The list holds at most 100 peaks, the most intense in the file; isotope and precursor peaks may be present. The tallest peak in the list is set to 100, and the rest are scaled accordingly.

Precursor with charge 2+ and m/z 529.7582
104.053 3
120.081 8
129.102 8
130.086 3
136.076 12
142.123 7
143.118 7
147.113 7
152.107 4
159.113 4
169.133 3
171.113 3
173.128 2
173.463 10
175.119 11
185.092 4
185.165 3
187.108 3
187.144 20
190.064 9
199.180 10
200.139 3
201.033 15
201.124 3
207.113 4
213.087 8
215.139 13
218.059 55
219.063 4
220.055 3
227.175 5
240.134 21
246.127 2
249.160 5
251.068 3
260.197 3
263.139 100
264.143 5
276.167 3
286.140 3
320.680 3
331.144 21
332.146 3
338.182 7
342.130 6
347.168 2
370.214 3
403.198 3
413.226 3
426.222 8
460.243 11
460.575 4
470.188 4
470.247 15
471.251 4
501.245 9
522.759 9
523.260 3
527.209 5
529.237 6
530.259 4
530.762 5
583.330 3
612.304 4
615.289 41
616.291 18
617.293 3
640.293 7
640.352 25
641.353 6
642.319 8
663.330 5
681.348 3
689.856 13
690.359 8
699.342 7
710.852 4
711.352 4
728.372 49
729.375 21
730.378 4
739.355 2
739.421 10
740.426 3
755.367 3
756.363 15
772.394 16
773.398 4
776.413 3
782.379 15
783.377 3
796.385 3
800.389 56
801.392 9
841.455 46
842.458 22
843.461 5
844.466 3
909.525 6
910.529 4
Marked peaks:
  175.119 y1 +R
  338.182 y2 +Y
  501.245 y3 +Y
  615.289 y4 +N
  728.372 y5 +I
  841.455 y6 +L
  218.059 b2 +GC[+57.0215]
  331.144 b3 +L
  711.352 y5-NH3
  190.064 a2
  136.076 imm. Y
  219.063 b2 isotope
  332.146 b3 isotope
  616.291 y4 isotope
  617.293 y4 2nd isotope
  729.375 y5 isotope
  730.378 y5 2nd isotope
  842.458 y6 isotope
  843.461 y6 2nd isotope
  844.466 y6 3rd isotope
Top candidate: GC[+57.0215]LINYYR (0.99)
Mods: carbamidomethylation on C2
Precursor error: +0.3 ppm
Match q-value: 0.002
Neutral mass: 1057.502 Da

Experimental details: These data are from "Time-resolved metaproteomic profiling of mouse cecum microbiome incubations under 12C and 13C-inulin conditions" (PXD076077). Protein digestion was performed with trypsin. Which instrument and fragmentation? Orbitrap Fusion and HCD.